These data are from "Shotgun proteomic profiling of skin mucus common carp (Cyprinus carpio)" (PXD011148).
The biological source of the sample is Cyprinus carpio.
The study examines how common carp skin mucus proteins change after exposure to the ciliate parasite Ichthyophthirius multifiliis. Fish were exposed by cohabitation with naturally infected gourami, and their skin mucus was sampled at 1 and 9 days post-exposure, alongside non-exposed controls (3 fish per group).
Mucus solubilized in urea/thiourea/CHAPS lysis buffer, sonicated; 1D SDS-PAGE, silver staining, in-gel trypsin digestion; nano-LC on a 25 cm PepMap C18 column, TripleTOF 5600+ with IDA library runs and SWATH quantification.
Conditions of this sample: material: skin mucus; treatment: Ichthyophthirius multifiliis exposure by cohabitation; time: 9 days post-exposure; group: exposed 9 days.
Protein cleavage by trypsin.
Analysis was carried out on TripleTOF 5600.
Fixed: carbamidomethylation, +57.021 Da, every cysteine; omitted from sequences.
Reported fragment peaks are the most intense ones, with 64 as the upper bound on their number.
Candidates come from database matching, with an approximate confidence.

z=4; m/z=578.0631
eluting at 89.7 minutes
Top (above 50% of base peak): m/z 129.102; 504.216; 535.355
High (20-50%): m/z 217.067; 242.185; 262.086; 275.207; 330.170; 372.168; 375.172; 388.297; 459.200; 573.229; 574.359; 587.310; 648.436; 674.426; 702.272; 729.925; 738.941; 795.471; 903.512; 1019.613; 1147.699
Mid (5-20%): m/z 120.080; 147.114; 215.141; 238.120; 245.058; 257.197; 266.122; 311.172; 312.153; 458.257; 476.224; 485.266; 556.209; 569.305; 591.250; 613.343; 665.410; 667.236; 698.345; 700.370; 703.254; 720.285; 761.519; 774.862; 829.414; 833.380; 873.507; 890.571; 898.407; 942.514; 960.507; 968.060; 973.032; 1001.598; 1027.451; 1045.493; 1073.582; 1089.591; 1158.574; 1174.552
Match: M[Oxidation]NLESEIESLKEELIFLKK
Estimated confidence: 0.99
Alternative assignments: nothing close
Molecular formula: C103H173N23O34S; Bonds covered: 16 of 18
Annotated peaks:
mz,ion
535.355,y4
129.102,y1-H2O
504.216,b4
738.941,y12++
262.086,b2
1019.613,y8
275.207,y2
729.925,y12-H2O++
648.436,y5
795.471,y13++
375.172,b3
573.229,b5-H2O
388.297,y3
702.272,b6-H2O
242.185,int(LK)
574.359,y9++
674.426,y11++
903.512,y15++
1147.699,y9
761.519,y6
147.114,y1
703.254,b6-NH3
311.172,b3-CH4SO
591.250,b5
720.285,b6
665.410,y11-H2O++
120.080,immonium F
257.197,y2-H2O
890.571,y7
245.058,b2-NH3
774.862,b13++
1001.598,y8-H2O
833.380,b7